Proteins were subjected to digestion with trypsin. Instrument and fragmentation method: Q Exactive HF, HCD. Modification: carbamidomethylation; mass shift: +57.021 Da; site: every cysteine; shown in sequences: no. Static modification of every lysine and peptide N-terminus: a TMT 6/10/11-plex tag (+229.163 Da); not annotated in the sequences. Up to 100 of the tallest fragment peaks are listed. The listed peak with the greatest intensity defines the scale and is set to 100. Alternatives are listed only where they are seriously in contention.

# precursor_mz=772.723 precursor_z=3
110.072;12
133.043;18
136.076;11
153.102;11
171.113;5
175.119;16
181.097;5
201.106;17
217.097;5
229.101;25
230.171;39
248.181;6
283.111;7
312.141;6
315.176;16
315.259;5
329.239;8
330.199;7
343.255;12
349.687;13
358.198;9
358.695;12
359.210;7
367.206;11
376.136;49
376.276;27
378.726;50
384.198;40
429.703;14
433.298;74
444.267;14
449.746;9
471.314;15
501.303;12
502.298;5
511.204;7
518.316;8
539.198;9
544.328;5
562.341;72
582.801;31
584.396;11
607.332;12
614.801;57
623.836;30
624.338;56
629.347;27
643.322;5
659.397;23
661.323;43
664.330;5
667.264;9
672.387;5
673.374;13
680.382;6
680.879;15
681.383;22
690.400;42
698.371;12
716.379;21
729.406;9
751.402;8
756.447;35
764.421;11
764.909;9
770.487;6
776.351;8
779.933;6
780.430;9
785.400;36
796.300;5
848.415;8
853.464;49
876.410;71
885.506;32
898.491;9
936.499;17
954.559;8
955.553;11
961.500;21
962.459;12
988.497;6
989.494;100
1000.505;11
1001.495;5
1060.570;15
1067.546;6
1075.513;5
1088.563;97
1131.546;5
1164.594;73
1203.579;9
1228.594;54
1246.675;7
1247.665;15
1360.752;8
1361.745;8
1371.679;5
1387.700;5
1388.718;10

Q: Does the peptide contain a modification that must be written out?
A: Yes, the peptide carries oxidation on M11.

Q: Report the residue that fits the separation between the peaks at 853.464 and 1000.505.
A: The two peaks differ by 147.041; this matches methionine (M) with oxidation, residue mass 147.035.

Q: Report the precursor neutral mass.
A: Take the m/z, subtract 1.00728, multiply what remains by 3, and you get 2315.147 Da.

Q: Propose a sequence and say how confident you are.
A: VDGQSCLVPMM[+15.9949]YQEGK
Conf.: very likely, 85%
Runners-up: VDGQSCLVPM[+15.9949]MYQEGK (long shot, 10%)

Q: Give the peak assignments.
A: y1 = 376.276; y2 = 433.298; y3 = 562.341; y4 = 690.400; y5 = 853.464; y6 = 1000.505; y7 = 1131.546; y8 = 1228.594; y8++ = 614.801; y9++ = 664.330; b1 = 329.239; b2 = 444.267; b4 = 629.347; b5 = 716.379; b6 = 876.410; b7 = 989.494; b8 = 1088.563; y3-H2O = 544.328; y4-H2O = 672.387; y4-NH3 = 673.374; y6-CH4SO = 936.499; y7-CH4SO = 1067.546; y8-CH4SO = 1164.594; y8-CH4SO++ = 582.801; b5-H2O = 698.371; a6 = 848.415; a7 = 961.500; a8 = 1060.570; PMM[+15.9949] internal = 376.136; PMM[+15.9949]Y internal = 539.198; PMM[+15.9949]YQ internal = 667.264; PMM[+15.9949]YQE internal = 796.300; imm C(cam) = 133.043; imm Y = 136.076; tag ion = 230.171
Likely interfering peptide: LQIWDTAGQER, 2+, precursor 773.42. Ions: y1 = 175.119; b2 = 471.314; b3 = 584.396; y6 = 661.323; y7 = 776.351; b5 = 885.506; y9 = 1075.513; y10 = 1203.579